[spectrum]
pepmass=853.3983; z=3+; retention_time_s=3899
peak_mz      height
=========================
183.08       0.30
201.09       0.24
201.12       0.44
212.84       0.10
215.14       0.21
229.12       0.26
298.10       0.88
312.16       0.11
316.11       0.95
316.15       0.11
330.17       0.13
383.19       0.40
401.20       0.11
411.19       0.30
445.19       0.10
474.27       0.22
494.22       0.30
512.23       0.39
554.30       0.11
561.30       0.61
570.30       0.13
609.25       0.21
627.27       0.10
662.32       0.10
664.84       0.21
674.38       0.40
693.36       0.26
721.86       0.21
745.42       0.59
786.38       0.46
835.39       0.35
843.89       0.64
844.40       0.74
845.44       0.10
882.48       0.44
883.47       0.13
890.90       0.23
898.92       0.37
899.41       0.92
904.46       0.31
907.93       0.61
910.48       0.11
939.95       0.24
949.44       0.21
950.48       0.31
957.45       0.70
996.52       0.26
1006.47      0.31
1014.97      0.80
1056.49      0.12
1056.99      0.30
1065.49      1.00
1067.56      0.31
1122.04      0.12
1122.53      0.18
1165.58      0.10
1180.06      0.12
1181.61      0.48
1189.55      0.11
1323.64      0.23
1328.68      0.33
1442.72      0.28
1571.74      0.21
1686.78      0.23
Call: EADLTDVQDENFNANHALSGLER
Confidence in the match: high
Lower-ranked matches: n/a
Elemental formula: C106H164N32O42
Monoisotopic mass: 2557.1681 Da
Backbone bonds with an ion: 18 of 22
Protein: Laminin subunit beta-2 (LAMB2, P55268)
Observed mass: 2557.173 Da
Assignments: y4 = 474.27 | y5 = 561.30 | y6 = 674.38 | y7 = 745.42 | y8 = 882.48 | y9 = 996.52 | y10 = 1067.56 | y11 = 1181.61 | y12 = 1328.68 | y12^2 = 664.84 | y13 = 1442.72 | y13^2 = 721.86 | y14 = 1571.74 | y14^2 = 786.38 | y15 = 1686.78 | y15^2 = 843.89 | y16^2 = 907.93 | y17^2 = 957.45 | y18^2 = 1014.97 | y19^2 = 1065.49 | y20^2 = 1122.04 | b2 = 201.09 | b3 = 316.11 | y15-NH3^2 = 835.39 | y16-H2O^2 = 898.92 | y16-NH3^2 = 899.41 | y18-NH3^2 = 1006.47 | y19-H2O^2 = 1056.49 | y19-NH3^2 = 1056.99 | b2-H2O = 183.08 | b3-H2O = 298.10 | b4-H2O = 411.19 | b5-H2O = 512.23 | b6-H2O = 627.27 | int LS = 201.12 | int LT = 215.14 | int DL = 229.12 | int DLT-H2O = 312.16 | int TDV = 316.15 | int DLT = 330.17 | int ADLT = 401.20 | int DLTD = 445.19 | y15^2 13C = 844.40

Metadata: The origin of the sample is Homo sapiens. Proteomic comparison of early stage (IA/IB) lung adenocarcinoma tumor tissue with matched adjacent non-malignant lung tissue from current or former smokers, 38 paired samples. Each sample was analysed in triplicate LC-MS/MS runs in randomized blocks; proteins were related to clinicopathological variables and survival. Recorded for this sample: material: lung tissue; clinical group: adjacent non-malignant lung tissue; method: nanoLC-MS/MS, Q Exactive Plus, data-dependent, label-free. The method of fragmentation was HCD.